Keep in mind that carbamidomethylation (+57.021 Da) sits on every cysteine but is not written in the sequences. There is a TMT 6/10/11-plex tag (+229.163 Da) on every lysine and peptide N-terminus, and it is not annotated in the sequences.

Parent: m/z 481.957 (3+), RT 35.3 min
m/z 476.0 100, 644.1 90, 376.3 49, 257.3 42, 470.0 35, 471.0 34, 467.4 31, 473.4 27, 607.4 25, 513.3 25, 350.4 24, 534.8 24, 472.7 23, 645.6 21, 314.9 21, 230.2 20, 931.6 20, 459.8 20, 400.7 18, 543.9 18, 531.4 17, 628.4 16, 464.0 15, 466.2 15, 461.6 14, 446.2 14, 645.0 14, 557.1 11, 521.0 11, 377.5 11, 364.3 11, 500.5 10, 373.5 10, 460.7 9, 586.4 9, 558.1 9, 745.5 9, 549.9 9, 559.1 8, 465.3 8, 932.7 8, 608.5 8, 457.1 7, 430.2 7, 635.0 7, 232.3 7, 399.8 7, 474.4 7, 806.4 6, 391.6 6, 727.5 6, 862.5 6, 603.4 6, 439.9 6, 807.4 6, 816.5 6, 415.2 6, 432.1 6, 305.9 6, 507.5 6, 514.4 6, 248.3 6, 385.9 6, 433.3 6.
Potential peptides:
- TSILTADHK (very high, 99%)
Chemical formula: C58[13C]8H112N14[15N]2O19
Calculated mass: 1442.8499 Da
Intensity explained: 40%
Cleavages seen: 6 of 8
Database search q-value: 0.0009
Taxon: Mus musculus
Neutral mass: 1442.849 Da
Peak identities: {"y2++": 257.3, "y4++": 350.4, "b5-H2O++": 364.3, "b5++": 373.5, "y1": 376.3, "y1 isotope": 377.5, "b6-H2O++": 399.8, "y5++": 400.7, "b7++": 466.2, "parent-H2O+++": 476.0, "y2": 513.3, "y2 isotope": 514.4, "b3": 531.4, "b8++": 534.8, "y3": 628.4, "b5-H2O": 727.5, "b5": 745.5, "b6": 816.5, "b7": 931.6, "b7 isotope": 932.7}

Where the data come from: In terms of species, the sample is from Mus musculus. Sample details: strain: embryonic stem cells; material: cells; extract: CAPTURE2.0 biotin pull-down (biotinylated dCas9 with MIR-targeting sgRNAs). Proteolysis: trypsin. How were the spectra acquired? On Orbitrap Eclipse, using CID. Fragment m/z values are accurate only to about 0.5.